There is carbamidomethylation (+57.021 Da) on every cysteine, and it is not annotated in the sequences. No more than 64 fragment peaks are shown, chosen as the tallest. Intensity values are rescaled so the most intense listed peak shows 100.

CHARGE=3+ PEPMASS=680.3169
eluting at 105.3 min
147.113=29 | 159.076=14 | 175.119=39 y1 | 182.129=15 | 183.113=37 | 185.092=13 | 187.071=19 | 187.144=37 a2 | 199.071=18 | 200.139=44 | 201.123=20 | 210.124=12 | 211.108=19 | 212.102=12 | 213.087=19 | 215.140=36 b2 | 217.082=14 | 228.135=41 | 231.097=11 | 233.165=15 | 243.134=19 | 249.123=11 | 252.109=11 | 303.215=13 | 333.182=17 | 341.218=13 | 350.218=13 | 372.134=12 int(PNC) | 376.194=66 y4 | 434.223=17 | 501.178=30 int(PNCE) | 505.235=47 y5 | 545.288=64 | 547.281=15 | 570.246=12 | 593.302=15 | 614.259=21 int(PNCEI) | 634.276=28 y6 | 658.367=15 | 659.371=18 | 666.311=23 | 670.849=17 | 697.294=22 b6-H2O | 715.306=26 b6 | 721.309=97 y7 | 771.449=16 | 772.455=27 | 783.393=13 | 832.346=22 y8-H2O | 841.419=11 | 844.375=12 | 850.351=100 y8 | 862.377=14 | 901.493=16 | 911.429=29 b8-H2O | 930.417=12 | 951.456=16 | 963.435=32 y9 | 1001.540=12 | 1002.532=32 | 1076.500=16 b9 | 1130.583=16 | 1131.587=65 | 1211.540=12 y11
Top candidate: LTPNCEITFIESEEGSGR
Assignment confidence: 0.99
Formula: C85H135N23O33S | Error: -1.2 ppm | Bonds covered: 10 of 17 | Precursor neutral mass: 2037.929 Da
Probable co-eluting peptide: QVETELLPCLR, 2+, precursor 679.36. Ions: b2 228.135, y4 545.288, y5 658.367, y6 771.449, y8 1001.540, y9 1130.583

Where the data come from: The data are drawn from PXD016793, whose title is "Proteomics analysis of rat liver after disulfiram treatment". Taxonomy: Rattus norvegicus. Sample conditions: strain: Sprague-Dawley; material: liver; treatment: none (standard diet alone); dose: 0 mg/kg body weight; medium: standard diet; time: 12 weeks. Proteolysis: trypsin. Recorded with HCD fragmentation (instrument: Q Exactive).